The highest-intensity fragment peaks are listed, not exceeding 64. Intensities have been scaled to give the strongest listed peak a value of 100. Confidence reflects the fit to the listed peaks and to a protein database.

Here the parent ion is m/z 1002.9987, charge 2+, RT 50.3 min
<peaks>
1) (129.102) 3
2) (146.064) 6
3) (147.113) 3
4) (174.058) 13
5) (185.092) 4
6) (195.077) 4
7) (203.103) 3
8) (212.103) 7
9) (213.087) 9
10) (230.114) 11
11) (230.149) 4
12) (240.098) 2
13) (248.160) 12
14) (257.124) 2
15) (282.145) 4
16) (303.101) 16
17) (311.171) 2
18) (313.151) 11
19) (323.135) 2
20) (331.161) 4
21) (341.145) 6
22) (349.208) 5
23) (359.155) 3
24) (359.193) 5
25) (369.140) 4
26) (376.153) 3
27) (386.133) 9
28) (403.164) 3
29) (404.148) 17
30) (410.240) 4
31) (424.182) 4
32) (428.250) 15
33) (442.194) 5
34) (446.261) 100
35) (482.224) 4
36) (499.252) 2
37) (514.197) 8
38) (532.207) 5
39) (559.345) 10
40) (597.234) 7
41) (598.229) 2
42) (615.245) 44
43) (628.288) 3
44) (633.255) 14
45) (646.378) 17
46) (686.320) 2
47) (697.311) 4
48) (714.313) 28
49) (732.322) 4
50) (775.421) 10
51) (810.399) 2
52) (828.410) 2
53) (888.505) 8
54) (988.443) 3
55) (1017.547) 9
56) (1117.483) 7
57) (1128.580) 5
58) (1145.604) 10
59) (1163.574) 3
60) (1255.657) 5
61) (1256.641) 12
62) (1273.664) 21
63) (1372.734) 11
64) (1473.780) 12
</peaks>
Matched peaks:
- y1-H2O+, 129.102
- a1+, 146.064
- y1+, 147.113
- b1+, 174.058
- internal TT-H2O, 185.092
- internal TT, 203.103
- internal TQ-H2O, 212.103
- internal TQ, 230.114
- y2-H2O+, 230.149
- y2+, 248.160
- internal QQ, 257.124
- b2+, 303.101
- internal TQT-H2O, 313.151
- internal TQT, 331.161
- internal ETQ-H2O, 341.145
- y3+, 349.208
- internal ETQ, 359.155
- a3+, 376.153
- b3+, 404.148
- y4-H2O+, 428.250
- y4+, 446.261
- internal QQEL, 499.252
- b4-H2O+, 514.197
- b4+, 532.207
- y5+, 559.345
- b5-H2O+, 615.245
- b5+, 633.255
- y6+, 646.378
- b6-H2O+, 714.313
- b6+, 732.322
- y7+, 775.421
- y8+, 888.505
- b8+, 988.443
- y9+, 1017.547
- b9+, 1117.483
- y10-NH3+, 1128.580
- y10+, 1145.604
- y11-H2O+, 1255.657
- y11-NH3+, 1256.641
- y11+, 1273.664
- y12+, 1372.734
- y13+, 1473.780
Call: [Acetyl]-METQTVQQELESLPTTK - 99%
Modifications: acetylation on the N-terminus; Elemental formula: C84H141N21O33S; Calculated monoisotopic mass: 2003.9721 Da; Explained intensity: 85%; Protein: Beta-crystallin A3 (CRYBA1, P11843); Organism: Bos taurus; Measured neutral mass: 2003.983 Da; Residues whose order the peaks leave open: none

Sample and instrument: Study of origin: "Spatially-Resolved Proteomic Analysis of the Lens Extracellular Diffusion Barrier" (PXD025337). Species: Bos taurus. The study characterises proteins that may form the extracellular diffusion barrier in the bovine lens. Three regions of the lens cortex, defined by dye penetration, were isolated by laser capture microdissection. Soluble and insoluble protein fractions from each region were compared by quantitative proteomics. The protease here was trypsin. Fragment spectra were generated by HCD and measured on Q Exactive Plus.